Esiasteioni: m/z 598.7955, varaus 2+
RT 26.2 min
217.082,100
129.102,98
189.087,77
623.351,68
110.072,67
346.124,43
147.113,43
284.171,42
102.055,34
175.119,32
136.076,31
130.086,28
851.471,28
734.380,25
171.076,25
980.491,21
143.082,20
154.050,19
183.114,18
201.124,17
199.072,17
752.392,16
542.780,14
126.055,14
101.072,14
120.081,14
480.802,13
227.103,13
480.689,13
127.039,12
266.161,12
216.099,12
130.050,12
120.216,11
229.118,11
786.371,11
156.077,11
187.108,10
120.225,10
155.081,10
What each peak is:
* 102.06 = Imm-E
* 110.07 = Imm-H
* 129.10 = y1-18
* 130.09 = y1-17
* 147.11 = y1
* 189.09 = a2
* 199.07 = b2-18
* 201.12 = EV-28 internal
* 217.08 = b2
* 227.10 = EP internal
* 229.12 = EV internal
* 266.16 = y2-18
* 284.17 = y2
* 346.12 = b3
* 623.35 = y5
* 734.38 = y6-18
* 752.39 = y6
Proposed sequence: SEEVEPELHK
Estimated probability: 99%
PTMs: none
Error: +3.6 ppm
Intensity explained: 66%
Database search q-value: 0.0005
Source protein: Ribosome assembly factor mrt4 (RpLP0-like, Q7K1Q7)
Residues: 83-92
Organism: Drosophila melanogaster
Measured neutral mass: 1195.576 Da

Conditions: The sample comes from Drosophila melanogaster. The digestion used trypsin. Fragmentation by HCD; spectra measured on Q Exactive.